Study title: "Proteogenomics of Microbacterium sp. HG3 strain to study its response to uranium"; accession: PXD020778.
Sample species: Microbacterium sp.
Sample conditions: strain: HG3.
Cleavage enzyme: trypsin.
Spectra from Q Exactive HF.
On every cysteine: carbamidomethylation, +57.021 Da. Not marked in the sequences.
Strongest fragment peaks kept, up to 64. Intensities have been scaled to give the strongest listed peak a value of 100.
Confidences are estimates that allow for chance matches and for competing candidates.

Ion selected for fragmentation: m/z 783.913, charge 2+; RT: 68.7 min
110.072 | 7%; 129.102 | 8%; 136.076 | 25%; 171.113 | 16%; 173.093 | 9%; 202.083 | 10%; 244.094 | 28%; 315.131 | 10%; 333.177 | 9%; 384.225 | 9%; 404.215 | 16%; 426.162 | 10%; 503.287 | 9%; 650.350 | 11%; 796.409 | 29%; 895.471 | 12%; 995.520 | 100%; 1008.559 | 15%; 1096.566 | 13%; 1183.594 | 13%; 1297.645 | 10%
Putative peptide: LGVNSTPTFFVAGEK
Conf.: secure, 99%
Modifications: none; Theoretical neutral mass: 1565.8090 Da; Observed mass: 1565.811 Da; Order not fixed by the main ion series: L1-G2, P7-F9, G13-K15
Fragment annotation:
110.072 | 7% (unknown); 129.102 | 8% (y1-18); 136.076 | 25% (unknown); 171.113 | 16% (b2); 173.093 | 9% (unknown); 202.083 | 10% (internal NS); 244.094 | 28% (unknown); 315.131 | 10% (unknown); 333.177 | 9% (y3); 384.225 | 9% (b4); 404.215 | 16% (y4); 426.162 | 10% (unknown); 503.287 | 9% (y5); 650.350 | 11% (y6); 796.409 | 29% (unknown); 895.471 | 12% (unknown); 995.520 | 100% (y9); 1008.559 | 15% (unknown); 1096.566 | 13% (y10); 1183.594 | 13% (y11); 1297.645 | 10% (y12)